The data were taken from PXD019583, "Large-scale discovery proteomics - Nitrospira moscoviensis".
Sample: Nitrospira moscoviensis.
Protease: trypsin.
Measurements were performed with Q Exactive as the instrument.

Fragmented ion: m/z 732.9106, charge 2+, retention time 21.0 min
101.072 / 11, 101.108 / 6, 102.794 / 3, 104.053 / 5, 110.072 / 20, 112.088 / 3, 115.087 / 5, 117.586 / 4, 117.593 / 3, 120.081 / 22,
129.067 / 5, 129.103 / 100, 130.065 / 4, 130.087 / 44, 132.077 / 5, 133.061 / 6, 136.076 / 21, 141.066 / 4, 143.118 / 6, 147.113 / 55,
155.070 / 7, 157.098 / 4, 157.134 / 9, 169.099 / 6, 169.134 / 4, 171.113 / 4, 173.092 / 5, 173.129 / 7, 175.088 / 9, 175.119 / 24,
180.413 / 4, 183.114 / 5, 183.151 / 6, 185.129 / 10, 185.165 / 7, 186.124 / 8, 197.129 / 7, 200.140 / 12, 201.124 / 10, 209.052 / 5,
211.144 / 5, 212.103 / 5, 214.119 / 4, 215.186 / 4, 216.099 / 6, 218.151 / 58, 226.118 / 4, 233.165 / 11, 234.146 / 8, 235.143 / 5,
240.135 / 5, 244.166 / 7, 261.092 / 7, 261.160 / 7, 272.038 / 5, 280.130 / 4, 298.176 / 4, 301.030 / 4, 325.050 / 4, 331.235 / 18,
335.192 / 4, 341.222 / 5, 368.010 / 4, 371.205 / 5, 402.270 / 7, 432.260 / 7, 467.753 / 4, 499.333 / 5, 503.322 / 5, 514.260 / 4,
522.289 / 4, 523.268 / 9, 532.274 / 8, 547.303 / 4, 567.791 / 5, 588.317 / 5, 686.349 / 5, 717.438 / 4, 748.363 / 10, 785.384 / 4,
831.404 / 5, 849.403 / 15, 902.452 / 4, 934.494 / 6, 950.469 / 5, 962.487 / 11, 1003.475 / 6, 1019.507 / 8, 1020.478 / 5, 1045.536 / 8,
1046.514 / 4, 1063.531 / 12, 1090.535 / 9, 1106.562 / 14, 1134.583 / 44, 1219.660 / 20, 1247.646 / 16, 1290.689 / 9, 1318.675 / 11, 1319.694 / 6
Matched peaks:
147.113 y1
218.151 y2
331.235 y3
402.270 y4
503.322 y5
717.438 y7
261.160 b2
748.363 b6
849.403 b7
962.487 b8
1063.531 b9
532.274 b9++
1134.583 b10
567.791 b10++
1247.646 b11
1318.675 b12
129.103 y1-H2O
130.087 y1-NH3
200.140 y2-H2O
201.124 y2-NH3
831.404 b7-H2O
1045.536 b9-H2O
1046.514 b9-NH3
523.268 b9-H2O++
233.165 a2
934.494 a8
1219.660 a11
157.134 int. AL-CO
173.092 int. TA
185.129 int. AL
101.108 immonium K
112.088 immonium R-NH3
120.081 immonium F
Candidate sequences:
#1 IFSREDTITALAK (very high)
Precursor error: +5.6 ppm; Matched intensity: 58%; Cleavages seen: 8 of 12; Species: Nitrospira moscoviensis; Order not fixed by the main ion series: I1-F2, S3-D6